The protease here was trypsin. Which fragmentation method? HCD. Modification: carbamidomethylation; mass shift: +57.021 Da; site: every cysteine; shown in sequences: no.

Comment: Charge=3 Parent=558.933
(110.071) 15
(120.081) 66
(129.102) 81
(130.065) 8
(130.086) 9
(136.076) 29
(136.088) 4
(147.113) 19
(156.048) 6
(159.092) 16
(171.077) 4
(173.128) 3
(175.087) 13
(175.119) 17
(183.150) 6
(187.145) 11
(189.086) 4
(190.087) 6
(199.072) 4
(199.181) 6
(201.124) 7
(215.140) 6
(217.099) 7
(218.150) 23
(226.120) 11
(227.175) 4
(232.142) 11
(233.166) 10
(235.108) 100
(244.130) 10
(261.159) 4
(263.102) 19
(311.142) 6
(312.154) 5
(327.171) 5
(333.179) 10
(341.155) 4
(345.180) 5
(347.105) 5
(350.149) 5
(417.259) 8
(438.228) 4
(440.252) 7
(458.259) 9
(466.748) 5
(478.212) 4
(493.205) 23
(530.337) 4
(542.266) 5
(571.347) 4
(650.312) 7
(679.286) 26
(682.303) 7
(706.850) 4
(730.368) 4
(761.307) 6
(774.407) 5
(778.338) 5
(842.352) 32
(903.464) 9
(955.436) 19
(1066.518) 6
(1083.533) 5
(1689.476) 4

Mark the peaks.
F immonium = 120.081, y1-H2O = 129.102, y1-NH3 = 130.086, Y immonium = 136.076, y1 = 147.113, W immonium = 159.092, LT-CO internal = 187.145, y2-NH3 = 201.124, LT internal = 215.140, y2 = 218.150, FL-CO internal = 233.166, a2 = 235.108, DK internal = 244.130, FL internal = 261.159, b2 = 263.102, y3 = 333.179, CDA internal = 347.105, YW internal = 350.149, LTDK internal = 458.259, y7++ = 478.212, y4 = 493.205, y8++ = 542.266, y10++ = 650.312, y5 = 679.286, y11++ = 706.850, y6 = 842.352, y7 = 955.436, y8-NH3 = 1066.518, y8 = 1083.533

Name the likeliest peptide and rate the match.
DFLTDKLYWCDAK (confidence 0.99)

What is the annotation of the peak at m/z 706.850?
At m/z 706.850 the ion is y11++, which denotes the last 11 residues (LTDKLYWCDAK), charge 2+.

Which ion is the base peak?
The ion a2 accounts for m/z 235.108: the first 2 residues (DF), charge 1+, minus CO.

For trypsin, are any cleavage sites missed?
No cut occurred after K6, so the count is 1.

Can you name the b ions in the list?
b2.